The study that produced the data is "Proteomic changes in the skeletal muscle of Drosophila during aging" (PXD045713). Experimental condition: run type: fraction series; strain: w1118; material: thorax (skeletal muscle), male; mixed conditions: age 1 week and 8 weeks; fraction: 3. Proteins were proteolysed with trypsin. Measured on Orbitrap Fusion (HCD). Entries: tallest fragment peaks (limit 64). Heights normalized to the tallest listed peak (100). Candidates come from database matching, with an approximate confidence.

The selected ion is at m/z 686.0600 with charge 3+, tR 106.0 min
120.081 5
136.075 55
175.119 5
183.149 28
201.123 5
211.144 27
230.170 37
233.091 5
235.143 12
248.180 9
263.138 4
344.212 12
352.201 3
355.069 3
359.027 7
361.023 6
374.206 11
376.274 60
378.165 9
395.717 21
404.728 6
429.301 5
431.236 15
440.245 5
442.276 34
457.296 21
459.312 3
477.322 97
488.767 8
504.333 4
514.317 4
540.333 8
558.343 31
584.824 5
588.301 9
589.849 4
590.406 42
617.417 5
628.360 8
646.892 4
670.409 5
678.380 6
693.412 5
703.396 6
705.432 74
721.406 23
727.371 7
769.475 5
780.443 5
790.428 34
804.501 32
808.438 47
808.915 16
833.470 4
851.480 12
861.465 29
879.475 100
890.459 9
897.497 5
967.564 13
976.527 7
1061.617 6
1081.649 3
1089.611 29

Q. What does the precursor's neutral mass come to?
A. 2055.158 Da, obtained as 3 × (m/z − 1.00728).

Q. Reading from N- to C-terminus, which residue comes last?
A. That is lysine (K).

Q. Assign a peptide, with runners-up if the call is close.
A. [TMT6plex]-NLTYSAPLYVDITK[TMT6plex]
Certainty: very strong, 99%

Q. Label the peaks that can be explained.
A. 136.075 imm(Y); 183.149 PL-28 internal; 211.144 PL internal; 230.170 intact tag; 235.143 YV-28 internal; 263.138 YV internal; 344.212 b1; 374.206 PLY internal; 376.274 y1; 378.165 YVD internal; 429.301 a2; 457.296 b2; 459.312 y2-18; 477.322 y2; 540.333 b3-18; 558.343 b3; 588.301 PLYVD internal; 590.406 y3; 693.412 a4; 703.396 b4-18; 705.432 y4; 721.406 b4; 780.443 a5; 790.428 b5-18; 804.501 y5; 808.438 b5; 851.480 a6; 861.465 b6-18; 879.475 b6; 967.564 y6; 976.527 b7; 1061.617 a8; 1089.611 b8